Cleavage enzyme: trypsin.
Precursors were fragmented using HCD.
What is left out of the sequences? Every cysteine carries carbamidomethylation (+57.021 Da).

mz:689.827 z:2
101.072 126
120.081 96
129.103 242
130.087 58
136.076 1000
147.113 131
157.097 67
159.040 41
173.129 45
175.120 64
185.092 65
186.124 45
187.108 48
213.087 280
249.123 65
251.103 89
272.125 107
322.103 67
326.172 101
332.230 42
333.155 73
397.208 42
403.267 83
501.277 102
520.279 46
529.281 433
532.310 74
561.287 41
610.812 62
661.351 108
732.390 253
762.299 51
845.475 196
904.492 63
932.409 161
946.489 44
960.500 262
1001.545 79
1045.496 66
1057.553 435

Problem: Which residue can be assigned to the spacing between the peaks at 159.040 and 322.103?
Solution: The peaks are 163.063 apart, matching tyrosine (Y) with residue mass 163.063.

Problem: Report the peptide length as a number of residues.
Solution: Peptide length = 12 residues.

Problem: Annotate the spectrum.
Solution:
| m/z | ion |
|---|---|
| 147.113 | y1 +K |
| 332.230 | y3 +GK |
| 403.267 | y4 +A |
| 532.310 | y5 +E |
| 661.351 | y6 +E |
| 732.390 | y7 +A |
| 845.475 | y8 +L |
| 960.500 | y9 +D |
| 1057.553 | y10 +P |
| 529.281 | y10^2 |
| 610.812 | y11^2 +Y |
| 159.040 | b1 +(carb)-D |
| 322.103 | b2 +Y |
| 129.103 | y1-18 |
| 130.087 | y1-17 |
| 520.279 | y10-18^2 |
| 185.092 | internal PD-28 |
| 186.124 | internal GK |
| 213.087 | internal PD |
| 326.172 | internal PDL |
| 397.208 | internal PDLA |
| 136.076 | Y immonium |

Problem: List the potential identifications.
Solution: (carb)-DYPDLAEEAGKK (confidence 0.99)

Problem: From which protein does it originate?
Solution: Sterol carrier protein 2 (SCP2, P22307), residues 34 to 45.